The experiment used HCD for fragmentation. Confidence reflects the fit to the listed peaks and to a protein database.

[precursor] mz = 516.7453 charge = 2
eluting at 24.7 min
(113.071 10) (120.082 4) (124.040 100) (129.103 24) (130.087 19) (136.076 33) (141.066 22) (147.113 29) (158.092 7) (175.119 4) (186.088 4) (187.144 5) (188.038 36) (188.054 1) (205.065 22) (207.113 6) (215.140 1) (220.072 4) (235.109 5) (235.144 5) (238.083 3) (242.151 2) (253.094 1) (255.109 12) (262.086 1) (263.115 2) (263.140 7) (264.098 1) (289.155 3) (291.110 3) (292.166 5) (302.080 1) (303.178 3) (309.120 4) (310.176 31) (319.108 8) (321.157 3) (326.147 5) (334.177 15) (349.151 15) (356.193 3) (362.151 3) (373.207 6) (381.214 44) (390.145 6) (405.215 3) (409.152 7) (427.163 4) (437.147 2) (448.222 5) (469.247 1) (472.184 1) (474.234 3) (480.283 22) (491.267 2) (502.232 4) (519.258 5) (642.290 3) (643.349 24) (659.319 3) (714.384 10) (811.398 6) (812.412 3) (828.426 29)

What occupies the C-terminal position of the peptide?
It is lysine (K).

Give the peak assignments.
147.11	y1 +K
310.18	y2 +Y
381.21	y3 +A
480.28	y4 +V
643.35	y5 +Y
714.38	y6 +A
828.43	y7 +N
205.07	b2 +GM[Oxidation]
319.11	b3 +N
390.15	b4 +A
129.10	y1-H2O
130.09	y1-NH3
292.17	y2-H2O
811.40	y7-NH3
141.07	b2-CH4SO
255.11	b3-CH4SO
302.08	b3-NH3
326.15	b4-CH4SO
659.32	b7-CH4SO
291.11	a3
362.15	a4
158.09	int NA-CO
186.09	int NA
207.11	int AY-CO
235.11	int AY
235.14	int YV-CO
262.09	int M[Oxidation]N
263.14	int YV
334.18	int AYV
349.15	int NAY
405.22	int AYVA
448.22	int NAYV
136.08	imm Y

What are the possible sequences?
GM[Oxidation]NAYVAYK (0.99)

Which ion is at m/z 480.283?
The m/z 480.283 peak is y4, meaning the last 4 residues (VAYK), charge 1+.

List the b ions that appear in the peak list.
b2, b3 and b4.

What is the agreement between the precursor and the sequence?
Calculation gives m/z 516.7446, hence an error of +1.4 ppm.

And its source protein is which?
Sorting nexin-1 (SNX1, Q13596), residues 158 to 166.